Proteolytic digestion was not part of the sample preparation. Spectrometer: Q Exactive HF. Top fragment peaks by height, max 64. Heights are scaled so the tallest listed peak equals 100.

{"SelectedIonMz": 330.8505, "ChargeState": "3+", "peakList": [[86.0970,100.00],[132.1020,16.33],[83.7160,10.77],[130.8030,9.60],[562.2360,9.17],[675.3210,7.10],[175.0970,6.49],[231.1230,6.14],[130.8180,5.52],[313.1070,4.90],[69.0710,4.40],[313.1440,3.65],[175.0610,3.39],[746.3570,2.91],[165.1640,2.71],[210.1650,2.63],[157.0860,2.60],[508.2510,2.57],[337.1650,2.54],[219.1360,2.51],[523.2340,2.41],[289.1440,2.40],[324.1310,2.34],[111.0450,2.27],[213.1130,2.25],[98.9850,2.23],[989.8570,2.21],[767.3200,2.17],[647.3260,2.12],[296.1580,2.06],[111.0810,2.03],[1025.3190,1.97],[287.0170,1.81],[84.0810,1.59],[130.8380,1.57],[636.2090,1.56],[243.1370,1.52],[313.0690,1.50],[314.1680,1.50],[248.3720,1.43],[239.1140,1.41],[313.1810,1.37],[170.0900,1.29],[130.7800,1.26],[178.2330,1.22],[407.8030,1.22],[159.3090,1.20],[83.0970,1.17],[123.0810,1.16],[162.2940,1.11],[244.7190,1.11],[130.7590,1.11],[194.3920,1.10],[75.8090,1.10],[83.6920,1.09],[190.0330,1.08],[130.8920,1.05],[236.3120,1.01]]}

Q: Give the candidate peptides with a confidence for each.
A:
* THHDALAIL	very strong

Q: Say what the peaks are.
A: 86.10 (imm. L/I) | 132.10 (y(1)) | 562.24 (b(5)) | 675.32 (b(6)) | 746.36 (b(7)) | 324.13 (internal HDA) | 647.33 (a(6)) | 239.11 (b(2))

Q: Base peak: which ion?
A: m/z 86.0970 = imm. L/I; the immonium ion of leucine or isoleucine.